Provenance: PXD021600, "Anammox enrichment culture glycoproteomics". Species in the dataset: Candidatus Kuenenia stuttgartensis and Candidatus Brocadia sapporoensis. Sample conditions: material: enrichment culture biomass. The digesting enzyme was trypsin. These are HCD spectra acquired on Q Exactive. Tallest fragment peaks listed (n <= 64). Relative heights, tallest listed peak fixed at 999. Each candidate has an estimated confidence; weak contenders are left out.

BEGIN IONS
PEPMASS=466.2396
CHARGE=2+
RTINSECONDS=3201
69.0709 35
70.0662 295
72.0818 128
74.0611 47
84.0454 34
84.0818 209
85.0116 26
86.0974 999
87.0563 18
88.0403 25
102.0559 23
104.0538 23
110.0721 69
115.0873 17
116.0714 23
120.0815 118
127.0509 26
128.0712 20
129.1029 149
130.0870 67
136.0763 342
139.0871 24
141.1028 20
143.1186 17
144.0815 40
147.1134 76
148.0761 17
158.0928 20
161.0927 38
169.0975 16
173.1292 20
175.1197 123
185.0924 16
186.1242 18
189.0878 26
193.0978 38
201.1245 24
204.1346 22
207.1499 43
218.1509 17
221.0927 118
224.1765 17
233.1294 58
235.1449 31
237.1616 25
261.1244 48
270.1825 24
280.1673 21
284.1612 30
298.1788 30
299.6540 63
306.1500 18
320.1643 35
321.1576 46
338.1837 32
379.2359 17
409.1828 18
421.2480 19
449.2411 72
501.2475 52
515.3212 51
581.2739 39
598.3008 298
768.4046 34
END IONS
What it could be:
- YGIPYYR (prob. 0.99)
Mods: none; Calculated monoisotopic mass: 930.4600 Da; Share of listed intensity explained: 58%; Bonds covered: 6 of 6; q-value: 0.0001; Order not shown by the fragments: none
Fragment assignments: immonium P at 70.0662, immonium L/I at 86.0974, immonium Y at 136.0763, y1-NH3 at 158.0928, y1 at 175.1197, a2 at 193.0978, b2 at 221.0927, internal PY-CO at 233.1294, internal PY at 261.1244, y4++ at 299.6540, y2-NH3 at 321.1576, y2 at 338.1837, y3 at 501.2475, y4-NH3 at 581.2739, y4 at 598.3008, y6 at 768.4046